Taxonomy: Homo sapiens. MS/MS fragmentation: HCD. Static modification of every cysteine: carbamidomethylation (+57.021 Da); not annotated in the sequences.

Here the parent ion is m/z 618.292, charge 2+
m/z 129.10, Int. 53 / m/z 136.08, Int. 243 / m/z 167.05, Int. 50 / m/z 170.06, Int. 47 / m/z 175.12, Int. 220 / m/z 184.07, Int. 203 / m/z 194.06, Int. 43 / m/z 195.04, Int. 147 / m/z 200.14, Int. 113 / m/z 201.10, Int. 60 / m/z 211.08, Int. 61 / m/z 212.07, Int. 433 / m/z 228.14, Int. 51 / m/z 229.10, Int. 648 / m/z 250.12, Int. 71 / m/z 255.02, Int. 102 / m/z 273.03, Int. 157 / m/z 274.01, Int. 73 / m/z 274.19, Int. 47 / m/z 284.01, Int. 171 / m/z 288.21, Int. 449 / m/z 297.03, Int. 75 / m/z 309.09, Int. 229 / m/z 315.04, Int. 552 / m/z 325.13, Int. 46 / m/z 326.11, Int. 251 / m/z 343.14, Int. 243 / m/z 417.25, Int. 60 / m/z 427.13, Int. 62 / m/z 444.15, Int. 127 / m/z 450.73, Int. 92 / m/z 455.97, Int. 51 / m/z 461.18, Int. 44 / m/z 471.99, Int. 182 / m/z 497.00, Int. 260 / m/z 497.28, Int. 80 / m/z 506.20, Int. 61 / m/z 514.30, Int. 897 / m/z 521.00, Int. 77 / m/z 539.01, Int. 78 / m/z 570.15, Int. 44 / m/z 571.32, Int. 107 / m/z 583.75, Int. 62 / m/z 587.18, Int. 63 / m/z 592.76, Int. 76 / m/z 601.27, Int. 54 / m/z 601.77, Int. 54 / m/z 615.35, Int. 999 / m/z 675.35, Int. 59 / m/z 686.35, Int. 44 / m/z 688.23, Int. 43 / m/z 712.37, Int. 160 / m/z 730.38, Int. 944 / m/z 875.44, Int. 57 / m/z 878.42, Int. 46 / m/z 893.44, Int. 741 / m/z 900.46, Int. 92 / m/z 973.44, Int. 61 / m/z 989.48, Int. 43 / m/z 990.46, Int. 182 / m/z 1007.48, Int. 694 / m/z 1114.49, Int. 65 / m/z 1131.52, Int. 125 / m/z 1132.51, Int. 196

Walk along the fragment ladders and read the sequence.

Neutral precursor mass: 1234.569 Da, from m/z 618.292 at charge 2+.

y series, reading in from the C-terminus, initial value water plus a proton (19.018):
y1 175.12: +156.10 = R
y2 288.21: +113.09 = L/I
y3 417.25: +129.04 = E
y4 514.30: +97.05 = P
y5 615.35: +101.05 = T
y6 730.38: +115.03 = D
y7 893.44: +163.06 = Y
y8 1007.48: +114.04 = N
Delta mass, final y ion to intact peptide (MH+): 228.10 = possibly D + L/I, or E + V, or M + P, or N + N (order not shown)

b series from the N-terminal end, starting value H+ (1.007):
b2 229.10: +228.09 = possibly D + L/I, or E + V, or M + P, or N + N (order not shown)
b3 343.14: +114.04 = N
b4 506.20: +163.06 = Y

Putting the steps together: <gap 228.09>NYDTPELR. This is not a full sequence. Read L as L or I.

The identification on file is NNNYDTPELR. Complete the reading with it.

228.09: NN, 228.086 by calculation
Whole peptide: calculated 1234.558 Da, measured 1234.569.

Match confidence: 99%
Peak assignments: 136.08 is Imm-Y, 175.12 is y1, 201.10 is a2, 211.08 is b2-H2O, 212.07 is b2-NH3, 229.10 is b2, 288.21 is y2, 325.13 is b3-H2O, 326.11 is b3-NH3, 343.14 is b3, 417.25 is y3, 497.28 is y4-NH3, 506.20 is b4, 514.30 is y4, 615.35 is y5, 712.37 is y6-H2O, 730.38 is y6, 875.44 is y7-H2O, 893.44 is y7, 989.48 is y8-H2O, 990.46 is y8-NH3, 1007.48 is y8